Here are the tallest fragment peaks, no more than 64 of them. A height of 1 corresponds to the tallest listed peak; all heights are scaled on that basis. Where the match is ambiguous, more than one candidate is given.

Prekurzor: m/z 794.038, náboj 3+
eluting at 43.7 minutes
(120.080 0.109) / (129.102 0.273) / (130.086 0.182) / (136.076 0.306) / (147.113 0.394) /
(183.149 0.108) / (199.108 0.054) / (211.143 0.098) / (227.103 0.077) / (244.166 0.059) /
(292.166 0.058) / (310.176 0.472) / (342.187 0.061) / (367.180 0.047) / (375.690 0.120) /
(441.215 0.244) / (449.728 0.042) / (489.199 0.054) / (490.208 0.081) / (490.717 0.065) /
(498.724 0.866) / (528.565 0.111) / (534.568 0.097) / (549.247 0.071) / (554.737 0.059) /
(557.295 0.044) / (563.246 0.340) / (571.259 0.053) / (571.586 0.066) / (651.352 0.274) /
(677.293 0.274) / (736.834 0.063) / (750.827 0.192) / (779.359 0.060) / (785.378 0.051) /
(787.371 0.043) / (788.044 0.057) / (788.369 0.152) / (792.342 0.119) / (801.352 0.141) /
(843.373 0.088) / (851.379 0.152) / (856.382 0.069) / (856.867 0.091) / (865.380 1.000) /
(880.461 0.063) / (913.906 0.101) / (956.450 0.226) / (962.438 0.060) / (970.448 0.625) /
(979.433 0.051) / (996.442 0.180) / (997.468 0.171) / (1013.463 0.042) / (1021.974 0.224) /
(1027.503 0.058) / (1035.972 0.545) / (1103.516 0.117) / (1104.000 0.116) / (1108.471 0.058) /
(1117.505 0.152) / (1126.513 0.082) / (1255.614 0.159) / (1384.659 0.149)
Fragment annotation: y1 +K at 147.113, y2 +Y at 310.176, y3 +M at 441.215, y5 +PL at 651.352, y7 +TQ at 880.461, y10 +PMF at 1255.614, y11 +E at 1384.659, b6²⁺ at 375.690, b8 +MD at 996.442, b8²⁺ at 498.724, b9²⁺ +E at 563.246, b11²⁺ +PM at 677.293, b12²⁺ +F at 750.827, b13²⁺ +T at 801.352, b14²⁺ +Q at 865.380, b15²⁺ +P at 913.906, b16²⁺ +L at 970.448, b17²⁺ +M at 1035.972, b18²⁺ +Y at 1117.505, y1-H2O at 129.102, y1-NH3 at 130.086, y2-H2O at 292.166, b6-NH3²⁺ at 367.180, b8-NH3²⁺ at 490.208, b9-NH3²⁺ at 554.737, b13-H2O²⁺ at 792.342, b14-H2O²⁺ at 856.382, b14-NH3²⁺ at 856.867, p-NH3³⁺ at 788.369, int. PL-CO at 183.149, int. EP-CO at 199.108, int. PL at 211.143, int. EP at 227.103, int. PLM at 342.187, imm F at 120.080, imm Y at 136.076
Sequence: RRGHNEMDEPMFTQPLMYK
Match probability: 99%
Modifications: none
Explained intensity: 78%
Bond coverage: 11 of 18
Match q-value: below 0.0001
Residues the ladder does not order: R1-E6, M7-D8, P10-M11

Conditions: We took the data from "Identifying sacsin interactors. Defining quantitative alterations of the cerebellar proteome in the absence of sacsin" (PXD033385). Species listed for the study: Homo sapiens and Mus musculus. Sample conditions: strain: C57BL/6; material: cerebellum; genotype: Sacs knockout; extract: whole tissue lysate (8 M urea); method: Orbitrap Exploris 480. Peptides were produced with trypsin as the protease. Fragmentation: HCD.